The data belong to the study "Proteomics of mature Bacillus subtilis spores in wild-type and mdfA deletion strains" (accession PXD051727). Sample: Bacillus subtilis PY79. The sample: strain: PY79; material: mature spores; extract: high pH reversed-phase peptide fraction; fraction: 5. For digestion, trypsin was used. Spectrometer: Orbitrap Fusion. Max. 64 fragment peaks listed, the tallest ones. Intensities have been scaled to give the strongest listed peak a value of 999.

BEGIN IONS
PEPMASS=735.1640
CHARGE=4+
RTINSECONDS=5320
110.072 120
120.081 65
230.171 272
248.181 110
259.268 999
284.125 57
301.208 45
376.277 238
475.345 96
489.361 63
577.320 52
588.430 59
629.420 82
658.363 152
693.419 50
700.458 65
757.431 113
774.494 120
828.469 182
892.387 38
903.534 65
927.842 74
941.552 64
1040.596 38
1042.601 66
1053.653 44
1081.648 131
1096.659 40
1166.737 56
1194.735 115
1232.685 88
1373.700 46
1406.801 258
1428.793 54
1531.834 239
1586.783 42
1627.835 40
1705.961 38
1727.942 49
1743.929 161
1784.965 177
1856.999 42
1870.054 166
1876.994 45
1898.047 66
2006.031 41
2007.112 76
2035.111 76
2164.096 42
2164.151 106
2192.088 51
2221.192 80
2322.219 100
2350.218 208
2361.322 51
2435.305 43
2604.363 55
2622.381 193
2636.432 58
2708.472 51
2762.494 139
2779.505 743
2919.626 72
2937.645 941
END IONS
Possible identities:
- (+229.16)-AFEFK(+229.16)LPDIGEGIHEGEIVK(+229.16), carrying a sodium ion in place of a proton (+21.982 Da) at an undetermined site (probable)
Protein: Dihydrolipoyllysine-residue acetyltransferase component of pyruvate dehydrogenase complex (pdhC, P21883); Location: 2-21; Protein's organism: Bacillus subtilis; Precursor neutral mass: 2936.627 Da
Annotation: immonium H at 110.07, immonium F at 120.08, intact tag at 230.17, b(1) at 301.21, y(1) at 376.28, y(2) at 475.35, b(3) at 577.32, y(3) at 588.43, y(5) at 774.49, y(6) at 903.53, y(7) at 1040.60, a(5) at 1053.65, b(5) at 1081.65, a(6) at 1166.74, b(6) at 1194.74, b(8) at 1406.80, y(12) at 1531.83, b(11) at 1727.94, y(14) at 1743.93, b(12) at 1784.97, y(15) at 1857.00, a(13) at 1870.05, b(13) at 1898.05, a(14) at 2007.11, b(14) at 2035.11, b(15) at 2164.15, b(16) at 2221.19, a(17) at 2322.22, b(17) at 2350.22, y(17) at 2361.32, p at 2937.65